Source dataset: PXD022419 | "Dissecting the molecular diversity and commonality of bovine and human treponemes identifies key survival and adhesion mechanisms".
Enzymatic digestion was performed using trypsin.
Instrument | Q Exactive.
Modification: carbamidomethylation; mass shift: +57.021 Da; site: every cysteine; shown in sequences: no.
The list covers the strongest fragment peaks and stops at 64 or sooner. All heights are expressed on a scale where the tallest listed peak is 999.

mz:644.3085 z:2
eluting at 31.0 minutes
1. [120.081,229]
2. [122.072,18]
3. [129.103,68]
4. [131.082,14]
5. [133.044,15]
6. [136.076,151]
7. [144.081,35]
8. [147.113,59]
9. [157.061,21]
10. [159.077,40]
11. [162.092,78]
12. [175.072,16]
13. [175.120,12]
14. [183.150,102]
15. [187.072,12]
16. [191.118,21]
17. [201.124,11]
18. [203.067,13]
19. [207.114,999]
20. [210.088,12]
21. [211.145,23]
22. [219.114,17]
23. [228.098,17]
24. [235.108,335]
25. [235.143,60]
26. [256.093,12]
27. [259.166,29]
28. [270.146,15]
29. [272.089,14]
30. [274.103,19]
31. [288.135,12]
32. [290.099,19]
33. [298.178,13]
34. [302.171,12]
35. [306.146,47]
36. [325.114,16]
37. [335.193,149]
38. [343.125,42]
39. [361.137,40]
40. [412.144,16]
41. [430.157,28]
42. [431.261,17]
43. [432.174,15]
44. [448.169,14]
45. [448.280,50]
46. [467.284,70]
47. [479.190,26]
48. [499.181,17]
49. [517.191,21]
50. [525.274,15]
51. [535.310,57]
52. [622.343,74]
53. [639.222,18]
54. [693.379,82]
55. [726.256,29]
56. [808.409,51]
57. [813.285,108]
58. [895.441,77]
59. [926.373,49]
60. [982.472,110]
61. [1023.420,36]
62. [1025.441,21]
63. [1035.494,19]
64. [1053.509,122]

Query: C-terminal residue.
Lysine, K.

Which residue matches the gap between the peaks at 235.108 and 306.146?
A residue mass of 71.037, that of alanine (A), matches the observed gap of 71.038.

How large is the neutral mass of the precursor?
1286.602 Da, which is the difference m/z − 1.00728 multiplied by 2.

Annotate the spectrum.
147.11 y(1), 335.19 y(3), 448.28 y(4), 535.31 y(5), 622.34 y(6), 693.38 y(7), 808.41 y(8), 895.44 y(9), 982.47 y(10), 1053.51 y(11), 235.11 b(2), 306.15 b(3), 129.10 y(1)-H2O, 1035.49 y(11)-H2O, 288.14 b(3)-H2O, 207.11 a(2), 131.08 internal AS-CO, 157.06 internal SS-H2O, 159.08 internal AS, 175.07 internal SS, 187.07 internal DA, 191.12 internal FA-CO, 201.12 internal SI, 203.07 internal SD, 219.11 internal FA, 256.09 internal SDA-H2O, 272.09 internal SSD-H2O, 274.10 internal SDA, 290.10 internal SSD, 302.17 internal SIT, 361.14 internal ASSD, 120.08 Imm-F

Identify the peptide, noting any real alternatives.
SFASSDASSITSK 99%